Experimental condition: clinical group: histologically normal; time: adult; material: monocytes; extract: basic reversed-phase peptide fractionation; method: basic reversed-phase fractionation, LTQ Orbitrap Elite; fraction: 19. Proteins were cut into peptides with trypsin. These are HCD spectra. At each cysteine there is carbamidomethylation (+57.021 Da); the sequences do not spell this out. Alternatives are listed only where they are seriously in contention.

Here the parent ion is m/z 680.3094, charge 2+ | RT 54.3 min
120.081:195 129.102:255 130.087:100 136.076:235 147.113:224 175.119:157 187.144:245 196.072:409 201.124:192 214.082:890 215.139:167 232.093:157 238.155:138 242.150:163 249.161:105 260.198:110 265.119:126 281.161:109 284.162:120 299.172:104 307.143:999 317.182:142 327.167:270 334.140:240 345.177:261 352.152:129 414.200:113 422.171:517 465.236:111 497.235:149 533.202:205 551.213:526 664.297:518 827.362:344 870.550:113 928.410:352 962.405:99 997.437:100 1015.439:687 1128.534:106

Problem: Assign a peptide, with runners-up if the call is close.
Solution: [Carbamyl]-STLSTYLEDCK
Certainty: almost certain
Runners-up: nothing close

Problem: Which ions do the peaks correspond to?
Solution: 129.102 = y1-H2O | 130.087 = y1-NH3 | 136.076 = Imm-Y | 147.113 = y1 | 187.144 = internal-TL-CO | 201.124 = internal-LS | 214.082 = b2-H2O | 215.139 = internal-TL | 232.093 = b2 | 265.119 = internal-TY | 307.143 = y2 | 317.182 = a3 | 327.167 = b3-H2O | 334.140 = internal-STY-H2O | 345.177 = b3 | 352.152 = internal-STY | 414.200 = b4-H2O | 422.171 = y3 | 465.236 = internal-LSTY | 533.202 = y4-H2O | 551.213 = y4 | 664.297 = y5 | 827.362 = y6 | 928.410 = y7 | 997.437 = y8-H2O | 1015.439 = y8 | 1128.534 = y9

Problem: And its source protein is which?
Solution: COMM domain-containing protein 3 (COMMD3, Q9UBI1), residues 81 to 91.

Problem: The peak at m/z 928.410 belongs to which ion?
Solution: Peak m/z 928.410 -> y7: the last 7 residues (TYLEDCK), charge 1+.

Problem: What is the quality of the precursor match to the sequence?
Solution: The calculated m/z is 680.3085, so the error is +1.4 ppm.